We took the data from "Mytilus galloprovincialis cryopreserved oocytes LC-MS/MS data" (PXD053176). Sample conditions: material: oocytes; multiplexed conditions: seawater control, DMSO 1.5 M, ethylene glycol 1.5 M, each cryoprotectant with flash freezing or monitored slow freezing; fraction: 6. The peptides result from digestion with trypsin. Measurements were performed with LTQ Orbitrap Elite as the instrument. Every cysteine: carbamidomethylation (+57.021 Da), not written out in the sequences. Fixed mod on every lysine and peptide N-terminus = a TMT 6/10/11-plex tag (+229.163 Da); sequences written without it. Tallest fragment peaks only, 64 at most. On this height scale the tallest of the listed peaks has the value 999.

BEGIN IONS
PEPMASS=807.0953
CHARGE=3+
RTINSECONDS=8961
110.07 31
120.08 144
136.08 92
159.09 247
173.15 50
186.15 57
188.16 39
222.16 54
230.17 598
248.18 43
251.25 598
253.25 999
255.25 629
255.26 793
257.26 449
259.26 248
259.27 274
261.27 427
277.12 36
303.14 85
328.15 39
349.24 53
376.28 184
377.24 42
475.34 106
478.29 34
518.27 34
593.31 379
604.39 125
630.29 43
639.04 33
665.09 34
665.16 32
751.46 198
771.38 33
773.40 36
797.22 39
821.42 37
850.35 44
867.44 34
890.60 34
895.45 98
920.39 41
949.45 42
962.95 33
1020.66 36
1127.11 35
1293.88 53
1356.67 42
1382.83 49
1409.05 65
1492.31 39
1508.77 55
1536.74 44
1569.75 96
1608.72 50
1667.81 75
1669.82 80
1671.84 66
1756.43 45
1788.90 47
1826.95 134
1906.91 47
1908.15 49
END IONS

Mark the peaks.
376.28 is y(1) +K, 475.34 is y(2) +V, 604.39 is y(3) +E, 751.46 is y(4) +F, 377.24 is b(1) +F, 478.29 is b(2) +T, 593.31 is b(3) +D, 1569.75 is b(11), 895.45 is b(5)-NH3, 349.24 is a(1), 328.15 is internal-PET, 120.08 is F immonium, 136.08 is Y immonium, 159.09 is W immonium, 230.17 is tag ion

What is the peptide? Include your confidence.
FTDYRPETGSWVFEVK, probability 0.99

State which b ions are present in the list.
b1, b2, b3 and b11.